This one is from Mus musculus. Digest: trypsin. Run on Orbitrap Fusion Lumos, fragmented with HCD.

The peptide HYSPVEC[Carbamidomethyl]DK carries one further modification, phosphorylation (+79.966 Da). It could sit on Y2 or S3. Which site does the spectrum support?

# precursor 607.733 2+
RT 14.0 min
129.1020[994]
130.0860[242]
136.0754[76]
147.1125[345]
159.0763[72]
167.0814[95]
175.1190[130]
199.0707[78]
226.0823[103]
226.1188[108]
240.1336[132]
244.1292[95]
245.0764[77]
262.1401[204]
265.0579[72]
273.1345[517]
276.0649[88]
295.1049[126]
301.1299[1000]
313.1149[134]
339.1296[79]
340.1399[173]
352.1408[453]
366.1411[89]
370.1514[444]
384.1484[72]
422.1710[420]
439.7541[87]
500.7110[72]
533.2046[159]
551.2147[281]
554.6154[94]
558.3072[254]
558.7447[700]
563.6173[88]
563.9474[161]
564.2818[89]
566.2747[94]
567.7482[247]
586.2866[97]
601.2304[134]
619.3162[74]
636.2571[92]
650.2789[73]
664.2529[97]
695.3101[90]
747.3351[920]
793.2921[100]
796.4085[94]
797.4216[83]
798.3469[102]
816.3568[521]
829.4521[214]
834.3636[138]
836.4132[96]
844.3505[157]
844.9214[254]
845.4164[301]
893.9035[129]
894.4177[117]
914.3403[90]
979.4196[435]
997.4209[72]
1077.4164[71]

The modification is placed on S3, which gives HYS[Phospho]PVEC[Carbamidomethyl]DK. Ion(s) b2 at 301.1299 and y7 at 914.3403: match for S3, no match for Y2.

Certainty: 99%
Assigned peaks:
* 129.1020 = y1-H2O
* 130.0860 = y1-NH3
* 136.0754 = immonium Y
* 147.1125 = y1
* 244.1292 = y2-H2O
* 262.1401 = y2
* 265.0579 = S[Phospho]P internal
* 273.1345 = a2
* 276.0649 = C[Carbamidomethyl]D internal
* 301.1299 = b2
* 370.1514 = b3-H3PO4
* 422.1710 = y3
* 533.2046 = y4-H2O
* 551.2147 = y4
* 558.7447 = precursor-H3PO4²⁺
* 566.2747 = b5-H3PO4
* 601.2304 = PVEC[Carbamidomethyl]D internal
* 636.2571 = a5
* 650.2789 = y5
* 664.2529 = b5
* 695.3101 = b6-H3PO4
* 747.3351 = y6
* 793.2921 = b6
* 816.3568 = y7-H3PO4
* 914.3403 = y7
* 979.4196 = y8-H3PO4